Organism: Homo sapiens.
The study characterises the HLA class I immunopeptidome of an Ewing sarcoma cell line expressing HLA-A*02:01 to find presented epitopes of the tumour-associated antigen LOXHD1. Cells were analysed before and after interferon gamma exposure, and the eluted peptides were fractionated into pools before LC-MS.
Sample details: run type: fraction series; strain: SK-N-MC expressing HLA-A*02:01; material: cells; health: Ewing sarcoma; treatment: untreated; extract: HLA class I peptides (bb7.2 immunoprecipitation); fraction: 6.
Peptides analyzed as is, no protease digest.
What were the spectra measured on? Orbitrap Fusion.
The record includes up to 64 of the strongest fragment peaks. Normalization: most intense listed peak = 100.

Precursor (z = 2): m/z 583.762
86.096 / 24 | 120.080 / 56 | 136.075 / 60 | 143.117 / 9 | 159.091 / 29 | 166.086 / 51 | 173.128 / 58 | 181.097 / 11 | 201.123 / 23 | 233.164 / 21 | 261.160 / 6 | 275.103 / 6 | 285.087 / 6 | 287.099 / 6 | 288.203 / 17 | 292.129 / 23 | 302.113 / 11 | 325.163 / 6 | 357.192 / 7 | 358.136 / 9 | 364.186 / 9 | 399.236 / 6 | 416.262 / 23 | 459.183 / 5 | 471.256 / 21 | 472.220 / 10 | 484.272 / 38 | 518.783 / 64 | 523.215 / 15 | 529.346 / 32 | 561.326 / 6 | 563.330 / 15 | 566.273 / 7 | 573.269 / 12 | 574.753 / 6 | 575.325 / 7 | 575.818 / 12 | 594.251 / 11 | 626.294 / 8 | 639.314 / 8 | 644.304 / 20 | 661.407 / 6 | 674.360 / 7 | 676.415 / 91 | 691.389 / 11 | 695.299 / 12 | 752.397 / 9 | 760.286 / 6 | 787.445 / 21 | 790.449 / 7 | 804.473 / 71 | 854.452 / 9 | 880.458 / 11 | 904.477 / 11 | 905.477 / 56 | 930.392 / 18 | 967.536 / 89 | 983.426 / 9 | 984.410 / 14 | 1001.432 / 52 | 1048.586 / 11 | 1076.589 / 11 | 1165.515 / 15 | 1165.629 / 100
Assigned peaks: 166.086 is y_1 +F, 523.215 is y_5, 594.251 is y_6 +A, 695.299 is y_7 +T, 357.192 is b_3 +GLW, 472.220 is b_4 +D, 573.269 is b_5 +T, 644.304 is b_6 +A, 930.392 is b_9 +GND, 1001.432 is b_10 +A, 626.294 is b_6-H2O, 983.426 is b_10-H2O, 984.410 is b_10-NH3, 143.117 is a_2, 574.753 is precursor-H2O++, 287.099 is int(GND), 358.136 is int(AGND), 86.096 is immonium L/I, 120.080 is immonium F, 159.091 is immonium W
Suggested sequence: GLWDTAGNDAF (confidence 99%)
PTMs: none
Molecular formula: C52H71N13O18
Monoisotopic mass: 1165.5040 Da
Explained intensity: 27%
Cleavages seen: 6 of 10
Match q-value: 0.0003
Source protein: Rho-related GTP-binding protein RhoH (RHOH, Q15669)
Taxon: Homo sapiens